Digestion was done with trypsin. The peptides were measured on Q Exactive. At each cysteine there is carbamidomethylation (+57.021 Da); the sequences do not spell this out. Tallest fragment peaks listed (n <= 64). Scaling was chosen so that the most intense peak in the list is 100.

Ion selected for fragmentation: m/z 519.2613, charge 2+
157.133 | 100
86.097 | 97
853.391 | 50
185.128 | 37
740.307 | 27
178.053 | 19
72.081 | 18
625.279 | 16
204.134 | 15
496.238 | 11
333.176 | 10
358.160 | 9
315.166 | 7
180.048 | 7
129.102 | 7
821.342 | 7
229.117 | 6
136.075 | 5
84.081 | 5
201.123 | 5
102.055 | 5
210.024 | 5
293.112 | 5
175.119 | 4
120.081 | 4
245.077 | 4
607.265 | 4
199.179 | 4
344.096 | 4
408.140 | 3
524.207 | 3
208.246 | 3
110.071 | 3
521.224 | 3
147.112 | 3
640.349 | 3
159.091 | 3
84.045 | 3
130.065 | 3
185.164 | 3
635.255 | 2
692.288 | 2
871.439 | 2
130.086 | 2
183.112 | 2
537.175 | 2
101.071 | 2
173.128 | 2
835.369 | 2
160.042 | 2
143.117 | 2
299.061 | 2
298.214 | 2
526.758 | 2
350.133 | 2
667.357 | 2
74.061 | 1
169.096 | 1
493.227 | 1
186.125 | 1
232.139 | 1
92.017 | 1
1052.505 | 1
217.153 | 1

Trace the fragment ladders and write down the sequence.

At charge 2+, a precursor m/z of 519.2613 gives a neutral mass of 1036.508 Da.

For the y series, read from the C-terminus and start from water plus a proton (19.018):
y1 147.112: +128.094 = K
y2 204.134: +57.022 = G
y3 333.176: +129.042 = E
y4 496.238: +163.062 = Y
y5 625.279: +129.041 = E
y6 740.307: +115.028 = D
y7 853.391: +113.084 = L/I
Gap from the last y ion to MH+: 184.12 = maybe A + L/I; order not shown

b-ion series, N-terminus onward, starting at 1.007 (a proton):
b2 185.128: +184.121 = maybe A + L/I; order not shown
b3 298.214: +113.086 = L/I

So far the sequence reads <gap 184.121>LDEYEGK, with masses in place of the unread parts. L = Leu or Ile.

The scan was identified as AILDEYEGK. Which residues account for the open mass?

184.121: AI, 184.121 by calculation
Calculated mass 1036.508 Da; observed 1036.508 Da.

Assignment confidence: near certain
Annotation: 84.045 is immonium E-18, 84.081 is immonium K-17, 86.097 is immonium L/I, 102.055 is immonium E, 129.102 is y_1-18, 130.086 is y_1-17, 136.075 is immonium Y, 147.112 is y_1, 157.133 is a_2, 185.128 is b_2, 186.125 is y_2-18, 201.123 is internal-LD-28, 204.134 is y_2, 229.117 is internal-LD, 245.077 is internal-DE, 293.112 is internal-EY, 298.214 is b_3, 315.166 is y_3-18, 333.176 is y_3, 350.133 is internal-YEG, 358.160 is internal-LDE, 408.140 is internal-DEY, 496.238 is y_4, 521.224 is internal-LDEY, 607.265 is y_5-18, 625.279 is y_5, 740.307 is y_6, 853.391 is y_7